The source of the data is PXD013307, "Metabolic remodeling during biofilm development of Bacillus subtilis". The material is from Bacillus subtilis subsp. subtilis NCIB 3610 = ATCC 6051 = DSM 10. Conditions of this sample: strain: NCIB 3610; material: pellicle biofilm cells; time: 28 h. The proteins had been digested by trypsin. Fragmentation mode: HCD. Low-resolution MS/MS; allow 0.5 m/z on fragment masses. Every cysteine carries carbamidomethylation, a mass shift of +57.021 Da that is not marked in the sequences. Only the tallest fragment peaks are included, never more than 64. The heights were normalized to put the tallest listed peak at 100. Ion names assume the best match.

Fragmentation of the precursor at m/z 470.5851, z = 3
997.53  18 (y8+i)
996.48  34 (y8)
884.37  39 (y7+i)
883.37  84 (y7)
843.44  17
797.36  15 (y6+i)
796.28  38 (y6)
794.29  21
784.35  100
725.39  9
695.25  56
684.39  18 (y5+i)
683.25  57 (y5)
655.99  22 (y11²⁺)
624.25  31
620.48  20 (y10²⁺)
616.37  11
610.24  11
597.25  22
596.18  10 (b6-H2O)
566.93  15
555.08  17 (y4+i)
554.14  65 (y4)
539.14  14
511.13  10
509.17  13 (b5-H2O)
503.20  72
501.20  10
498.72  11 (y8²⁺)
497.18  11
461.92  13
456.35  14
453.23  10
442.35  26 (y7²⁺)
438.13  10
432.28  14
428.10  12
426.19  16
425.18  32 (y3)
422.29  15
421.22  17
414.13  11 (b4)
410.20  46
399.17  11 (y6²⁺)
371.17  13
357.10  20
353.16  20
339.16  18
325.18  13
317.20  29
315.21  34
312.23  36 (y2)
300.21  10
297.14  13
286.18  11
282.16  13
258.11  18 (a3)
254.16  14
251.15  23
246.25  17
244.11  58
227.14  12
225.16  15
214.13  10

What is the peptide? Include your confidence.
VADQLSLEEIHR [99%]

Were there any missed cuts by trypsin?
It has none.

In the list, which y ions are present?
y2, y3, y4, y5, y6, y7, y8, y10 and y11.

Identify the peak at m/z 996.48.
That's y8 at m/z 996.48, in other words the last 8 residues (LSLEEIHR), charge 1+.